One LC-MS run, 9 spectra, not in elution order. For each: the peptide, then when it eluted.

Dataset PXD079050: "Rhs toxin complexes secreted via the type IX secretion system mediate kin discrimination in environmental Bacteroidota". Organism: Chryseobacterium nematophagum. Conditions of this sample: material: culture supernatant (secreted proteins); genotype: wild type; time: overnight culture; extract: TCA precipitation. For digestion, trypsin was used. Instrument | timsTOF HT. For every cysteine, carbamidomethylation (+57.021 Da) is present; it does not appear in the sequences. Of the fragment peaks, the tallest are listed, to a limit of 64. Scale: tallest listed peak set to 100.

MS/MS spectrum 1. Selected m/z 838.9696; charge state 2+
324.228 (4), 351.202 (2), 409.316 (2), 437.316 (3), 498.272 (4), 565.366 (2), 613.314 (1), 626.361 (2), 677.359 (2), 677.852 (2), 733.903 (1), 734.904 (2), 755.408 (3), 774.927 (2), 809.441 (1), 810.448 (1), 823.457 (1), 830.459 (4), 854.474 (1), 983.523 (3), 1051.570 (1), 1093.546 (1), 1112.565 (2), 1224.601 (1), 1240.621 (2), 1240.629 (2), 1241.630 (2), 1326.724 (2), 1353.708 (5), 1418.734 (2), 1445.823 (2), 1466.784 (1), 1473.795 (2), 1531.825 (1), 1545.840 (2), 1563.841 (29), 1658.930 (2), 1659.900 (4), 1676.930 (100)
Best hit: IPIIQEEVEKFFGK, 99%
Fragment annotation: 1676.930 p, 1563.841 y13, 1353.708 y11, 324.228 b3, 498.272 y4, 830.459 p-NH3(2+), 437.316 b4, 983.523 y8, 755.408 y6, 1112.565 y9, 1241.630 y10 iso1, 409.316 a4, 626.361 y5, 351.202 y3, 1326.724 b11, 565.366 b5, 1473.795 b12, 1545.840 y13-H2O, 1240.621 y10, 677.359 y11(2+), 1051.570 b9, 733.903 y12(2+), 823.457 b7, 854.474 y7, 1466.784 y12
RT (min): 60.6

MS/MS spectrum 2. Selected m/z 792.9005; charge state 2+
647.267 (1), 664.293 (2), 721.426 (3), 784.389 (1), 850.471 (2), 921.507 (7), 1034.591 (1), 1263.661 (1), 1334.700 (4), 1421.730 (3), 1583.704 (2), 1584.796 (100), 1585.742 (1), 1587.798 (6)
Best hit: YSADNIAEGKELFK, 99%
Fragment annotation: 1584.796 p, 921.507 y8, 1334.700 y12, 1421.730 y13, 721.426 y6, 850.471 y7, 664.293 b6, 1263.661 y11, 1034.591 y9, 647.267 b6-NH3, 784.389 p-NH3(2+)
RT (min): 33.9

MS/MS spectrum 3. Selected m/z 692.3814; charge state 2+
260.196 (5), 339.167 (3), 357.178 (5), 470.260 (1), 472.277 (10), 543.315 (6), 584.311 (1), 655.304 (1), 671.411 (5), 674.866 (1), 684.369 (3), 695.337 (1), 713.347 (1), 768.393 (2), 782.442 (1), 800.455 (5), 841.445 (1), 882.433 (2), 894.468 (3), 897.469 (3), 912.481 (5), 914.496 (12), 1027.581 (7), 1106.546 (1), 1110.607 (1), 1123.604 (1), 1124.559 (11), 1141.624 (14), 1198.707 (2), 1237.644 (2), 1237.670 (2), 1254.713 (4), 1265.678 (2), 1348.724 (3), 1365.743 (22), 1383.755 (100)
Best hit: ELNLNEKAPDIK, 99%
Fragment annotation: 1383.755 p, 1141.624 y10, 914.496 y8, 1124.559 b10, 472.277 y4, 1027.581 y9, 543.315 y5, 260.196 y2, 800.455 y7, 912.481 b8, 671.411 y6, 357.178 b3, 1254.713 y11, 894.468 b8-H2O, 339.167 b3-H2O, 897.469 y8-NH3, 1237.670 y11-NH3, 1237.644 b11, 695.337 b6-H2O, 470.260 b4, 713.347 b6, 1123.604 y10-H2O, 782.442 y7-H2O, 1106.546 b10-H2O, 584.311 b5, 841.445 b7
RT (min): 30.7

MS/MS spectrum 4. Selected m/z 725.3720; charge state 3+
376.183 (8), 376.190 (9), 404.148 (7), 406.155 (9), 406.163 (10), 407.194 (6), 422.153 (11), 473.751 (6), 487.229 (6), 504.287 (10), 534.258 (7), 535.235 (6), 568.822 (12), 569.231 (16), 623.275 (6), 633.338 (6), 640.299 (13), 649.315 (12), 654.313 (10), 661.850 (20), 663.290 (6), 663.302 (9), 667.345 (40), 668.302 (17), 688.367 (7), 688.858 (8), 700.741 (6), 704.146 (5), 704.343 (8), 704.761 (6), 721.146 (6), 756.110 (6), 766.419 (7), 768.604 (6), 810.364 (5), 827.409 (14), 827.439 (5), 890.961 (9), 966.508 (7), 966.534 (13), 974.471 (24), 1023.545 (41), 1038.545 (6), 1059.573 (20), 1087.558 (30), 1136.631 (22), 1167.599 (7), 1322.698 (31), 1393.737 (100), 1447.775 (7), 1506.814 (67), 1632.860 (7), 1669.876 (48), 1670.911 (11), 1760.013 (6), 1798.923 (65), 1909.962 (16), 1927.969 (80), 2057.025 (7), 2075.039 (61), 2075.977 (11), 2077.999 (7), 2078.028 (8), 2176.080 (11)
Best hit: VFEEYLAGELGSLVYKDNK, 99%
Fragment annotation: 1393.737 y13, 1927.969 y17, 1506.814 y14, 1798.923 b16, 2075.039 y18, 1669.876 y15, 1023.545 y9, 667.345 y5, 1322.698 y12, 1087.558 p(2+), 1136.631 y10, 661.850 y12(2+), 668.302 b5, 1909.962 y17-H2O, 640.299 a5, 966.534 y8, 568.822 y10(2+), 406.163 int FEE, 504.287 y4, 376.190 b3, 890.961 b16-H2O(2+), 376.183 y3, 688.858 y13-NH3(2+), 766.419 y6, 2057.025 y18-H2O, 688.367 y13-H2O(2+), 407.194 int YKD, 633.338 y11(2+)
RT (min): 59.2

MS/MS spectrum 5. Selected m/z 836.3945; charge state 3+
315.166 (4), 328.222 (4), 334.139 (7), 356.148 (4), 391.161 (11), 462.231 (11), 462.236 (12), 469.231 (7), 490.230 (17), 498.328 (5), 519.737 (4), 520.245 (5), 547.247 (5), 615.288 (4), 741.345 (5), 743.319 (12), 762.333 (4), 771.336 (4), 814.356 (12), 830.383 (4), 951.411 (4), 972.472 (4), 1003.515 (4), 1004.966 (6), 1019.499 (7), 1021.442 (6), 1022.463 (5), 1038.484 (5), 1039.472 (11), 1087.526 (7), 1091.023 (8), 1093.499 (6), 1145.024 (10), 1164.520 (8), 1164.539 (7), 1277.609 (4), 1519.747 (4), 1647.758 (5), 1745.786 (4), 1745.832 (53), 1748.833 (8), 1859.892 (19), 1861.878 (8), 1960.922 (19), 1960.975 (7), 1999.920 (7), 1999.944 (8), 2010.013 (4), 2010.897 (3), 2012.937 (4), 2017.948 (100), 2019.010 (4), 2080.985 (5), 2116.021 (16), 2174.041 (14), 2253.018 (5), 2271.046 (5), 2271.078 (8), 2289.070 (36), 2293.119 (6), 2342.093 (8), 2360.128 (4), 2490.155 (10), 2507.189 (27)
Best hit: FADGVGTNPEELLAAAHAGCFTMK, 99%
Fragment annotation: 2017.948 y19, 1745.832 y16, 2289.070 y22, 1960.922 y18, 1859.892 y17, 490.230 b5, 2174.041 y21, 462.236 a5, 814.356 y7, 743.319 y6, 391.161 b4, 1145.024 y22(2+), 1164.520 y11, 1999.944 y19-H2O, 2342.093 y23-H2O, 1087.526 y21(2+), 334.139 b3, 469.231 int PEEL, 1093.499 y10, 547.247 b6, 1022.463 y9, 2271.046 y22-H2O, 951.411 y8, 2360.128 y23, 972.472 y18-NH3(2+), 830.383 p-H2O(3+), 1519.747 y14, 1277.609 y12, 762.333 b8, 315.166 int GVGT
RT (min): 51.8

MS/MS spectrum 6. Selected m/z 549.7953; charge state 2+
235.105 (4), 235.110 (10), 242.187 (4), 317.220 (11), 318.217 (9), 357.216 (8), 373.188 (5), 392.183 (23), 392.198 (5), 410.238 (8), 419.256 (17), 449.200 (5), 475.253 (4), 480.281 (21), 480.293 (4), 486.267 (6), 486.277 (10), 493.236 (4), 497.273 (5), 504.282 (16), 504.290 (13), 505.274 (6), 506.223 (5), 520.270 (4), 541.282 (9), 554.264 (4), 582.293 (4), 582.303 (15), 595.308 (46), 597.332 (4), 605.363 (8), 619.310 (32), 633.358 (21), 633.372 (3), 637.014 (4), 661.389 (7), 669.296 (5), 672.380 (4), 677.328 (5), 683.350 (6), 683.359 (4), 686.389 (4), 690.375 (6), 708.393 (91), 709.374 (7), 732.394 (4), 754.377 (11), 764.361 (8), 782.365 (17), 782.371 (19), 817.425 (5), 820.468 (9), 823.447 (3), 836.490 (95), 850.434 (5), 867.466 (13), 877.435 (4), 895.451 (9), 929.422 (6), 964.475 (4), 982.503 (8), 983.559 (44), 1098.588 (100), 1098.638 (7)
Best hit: DFKLDYIGK, 99%
Fragment annotation: 1098.588 p, 836.490 y7, 708.393 y6, 595.308 y5, 983.559 y8, 619.310 b5, 392.183 int LDY, 480.281 y4, 782.371 b6, 504.282 b4, 867.466 a7, 754.377 a6, 317.220 y3, 235.110 a2, 541.282 p-NH3(2+), 895.451 b7, 410.238 y7-NH3(2+), 764.361 b6-H2O, 357.216 int KLD, 690.375 y6-H2O, 486.267 b4-H2O, 449.200 int DYIG, 373.188 b3-H2O, 877.435 b7-H2O, 242.187 int KL
RT (min): 37.8

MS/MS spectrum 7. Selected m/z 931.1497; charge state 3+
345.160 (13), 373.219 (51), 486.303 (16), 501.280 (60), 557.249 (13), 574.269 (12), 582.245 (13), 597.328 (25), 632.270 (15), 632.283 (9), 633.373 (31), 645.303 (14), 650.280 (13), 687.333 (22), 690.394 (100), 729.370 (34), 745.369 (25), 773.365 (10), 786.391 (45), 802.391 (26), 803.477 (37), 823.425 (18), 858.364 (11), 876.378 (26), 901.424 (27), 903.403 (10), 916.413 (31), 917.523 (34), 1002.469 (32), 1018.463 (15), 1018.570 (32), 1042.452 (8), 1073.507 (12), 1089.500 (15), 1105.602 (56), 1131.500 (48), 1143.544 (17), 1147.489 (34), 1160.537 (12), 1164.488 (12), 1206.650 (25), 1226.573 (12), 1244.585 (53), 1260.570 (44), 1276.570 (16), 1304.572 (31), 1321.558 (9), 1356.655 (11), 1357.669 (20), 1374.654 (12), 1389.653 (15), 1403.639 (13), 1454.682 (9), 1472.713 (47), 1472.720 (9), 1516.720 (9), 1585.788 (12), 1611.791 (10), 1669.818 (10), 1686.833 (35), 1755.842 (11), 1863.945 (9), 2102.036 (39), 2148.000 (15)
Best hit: IGM[Oxidation]GTSSPEPSAILDLTSTNLGFLTPR, 99%
Fragment annotation: 690.394 y6, 501.280 y9-NH3(2+), 1105.602 y10, 1244.585 b13, 373.219 y3, 1131.500 b12, 2102.036 b21, 803.477 y7, 1686.833 b17, 917.523 y8, 1018.570 y9, 633.373 y5, 876.378 b9, 597.328 int PSAILD, 1206.650 y11, 1357.669 b14, 486.303 y4, 632.270 b7-H2O, 650.280 b7, 1585.788 b16, 1226.573 b13-H2O, 1755.842 b18-H2O, 858.364 b9-H2O, 1454.682 b15-H2O, 1042.452 b11-H2O
Apparently also in the isolation window: NMVTGAAQM[Oxidation]DGAILVCAATDGPMPQTR (3+), giving 345.160 b3, 574.269 b6, 645.303 b7, 729.370 y6, 773.365 b8, 786.391 y7, 901.424 y8, 1002.469 y9, 1073.507 y10, 1276.570 b13, 1304.572 y12, 1389.653 b14, 1403.639 y13, 1516.720 y14, 2148.000 y20
RT (min): 65.2

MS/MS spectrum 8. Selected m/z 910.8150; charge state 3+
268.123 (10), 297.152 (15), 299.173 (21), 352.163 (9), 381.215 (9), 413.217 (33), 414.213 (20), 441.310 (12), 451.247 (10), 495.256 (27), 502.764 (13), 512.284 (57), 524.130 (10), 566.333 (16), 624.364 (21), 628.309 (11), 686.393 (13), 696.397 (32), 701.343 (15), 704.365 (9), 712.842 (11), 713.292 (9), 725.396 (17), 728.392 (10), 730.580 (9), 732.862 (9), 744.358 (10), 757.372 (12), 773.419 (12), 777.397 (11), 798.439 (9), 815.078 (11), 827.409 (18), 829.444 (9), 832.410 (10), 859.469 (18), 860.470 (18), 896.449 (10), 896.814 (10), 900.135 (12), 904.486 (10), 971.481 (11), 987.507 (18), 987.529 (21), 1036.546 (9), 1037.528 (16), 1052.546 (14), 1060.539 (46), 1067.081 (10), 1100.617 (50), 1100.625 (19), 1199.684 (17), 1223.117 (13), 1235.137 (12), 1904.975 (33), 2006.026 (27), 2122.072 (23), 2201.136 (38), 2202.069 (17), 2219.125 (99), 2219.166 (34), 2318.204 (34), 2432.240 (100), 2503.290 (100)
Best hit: NIANVVNTLDMSSTAVIQYAVEHLK, 99%
Fragment annotation: 2503.290 y23, 2432.240 y22, 2219.125 y20, 512.284 b5, 1100.617 y9, 1060.539 y19(2+), 2201.136 y20-H2O, 2318.204 y21, 413.217 b4, 1904.975 y17, 696.397 y6, 495.256 b5-NH3, 2006.026 y18, 987.529 y8, 299.173 b3, 859.469 y7, 860.470 y7 iso1, 725.396 b7, 1199.684 y10, 1037.528 b10-NH3, 686.393 y12(2+), 773.419 y14(2+), 896.449 y16(2+), 1036.546 b10-H2O
RT (min): 69.2

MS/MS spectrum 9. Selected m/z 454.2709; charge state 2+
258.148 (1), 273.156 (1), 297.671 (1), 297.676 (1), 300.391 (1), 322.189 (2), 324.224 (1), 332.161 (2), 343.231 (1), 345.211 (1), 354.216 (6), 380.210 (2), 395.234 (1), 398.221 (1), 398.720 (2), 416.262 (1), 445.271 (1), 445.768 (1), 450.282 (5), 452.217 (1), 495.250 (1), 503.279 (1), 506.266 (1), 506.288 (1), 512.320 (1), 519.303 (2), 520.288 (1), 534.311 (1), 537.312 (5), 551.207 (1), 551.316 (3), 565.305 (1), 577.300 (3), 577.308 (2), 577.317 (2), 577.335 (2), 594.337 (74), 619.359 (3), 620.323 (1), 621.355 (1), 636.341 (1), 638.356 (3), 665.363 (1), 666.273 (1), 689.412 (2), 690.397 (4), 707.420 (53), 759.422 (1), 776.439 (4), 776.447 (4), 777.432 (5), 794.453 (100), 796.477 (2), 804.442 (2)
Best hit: ISLGSKFR, 99%
Fragment annotation: 794.453 y7, 594.337 y5, 707.420 y6, 354.216 y6(2+), 537.312 y4, 450.282 y3, 777.432 y7-NH3, 690.397 y6-NH3, 776.439 y7-H2O, 689.412 y6-H2O, 577.308 y5-NH3, 519.303 y4-H2O, 322.189 y2, 520.288 y4-NH3, 258.148 int SLG, 345.211 y6-H2O(2+), 297.671 y5(2+), 445.271 p-H2O(2+), 273.156 int GSK
RT (min): 27.2